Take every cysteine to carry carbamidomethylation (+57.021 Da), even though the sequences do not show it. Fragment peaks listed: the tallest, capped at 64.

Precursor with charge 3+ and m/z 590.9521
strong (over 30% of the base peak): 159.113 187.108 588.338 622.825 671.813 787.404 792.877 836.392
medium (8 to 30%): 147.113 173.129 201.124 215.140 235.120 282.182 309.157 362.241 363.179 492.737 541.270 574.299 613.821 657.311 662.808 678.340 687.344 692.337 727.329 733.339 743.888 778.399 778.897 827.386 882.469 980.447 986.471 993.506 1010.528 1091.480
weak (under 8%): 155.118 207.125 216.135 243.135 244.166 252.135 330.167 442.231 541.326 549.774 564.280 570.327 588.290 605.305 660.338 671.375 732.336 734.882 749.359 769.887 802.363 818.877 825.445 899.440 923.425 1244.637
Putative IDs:
1) VSLEPHQGPGT[+79.9663]PESKK	99%
PTMs: phosphorylation on T11
Theoretical neutral mass: 1769.8349 Da
Mass error: -0.3 ppm
Neutral mass: 1769.834 Da
Order taken from the database: L3-E4, P5-Q7, P9-T11, P12-E13, S14-K15
Peak assignments: 671.81 (y12(2+)), 622.83 (y12-98(2+)), 787.40 (y15-98(2+)), 836.39 (y15(2+)), 588.34 (y5), 159.11 (a2), 187.11 (b2), 792.88 (y14(2+)), 235.12 (int(PH)), 743.89 (y14-98(2+)), 980.45 (y9), 727.33 (y13-18(2+)), 282.18 (b3-18), 882.47 (y9-98), 687.34 (y13-98(2+)), 362.24 (y3), 1091.48 (y10-17), 363.18 (int(PHQ)), 574.30 (y11-98(2+)), 662.81 (y12-18(2+)), 201.12 (int(SL)), 173.13 (int(SL-28)), 1010.53 (y10-98), 215.14 (int(LE-28)), 147.11 (y1), 827.39 (y15-18(2+)), 923.43 (y8), 243.14 (int(LE)), 216.14 (int(SK)), 330.17 (int(SLE)), 570.33 (y5-18), 442.23 (int(PESK)), 825.45 (y8-98), 671.38 (y6-98), 1244.64 (y12-98), 207.13 (int(PH-28))

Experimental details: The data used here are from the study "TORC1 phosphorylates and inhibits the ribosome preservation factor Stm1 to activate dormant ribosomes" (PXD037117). Species in the dataset: Saccharomyces cerevisiae and Homo sapiens. Measurements were performed with Orbitrap Fusion Lumos as the instrument.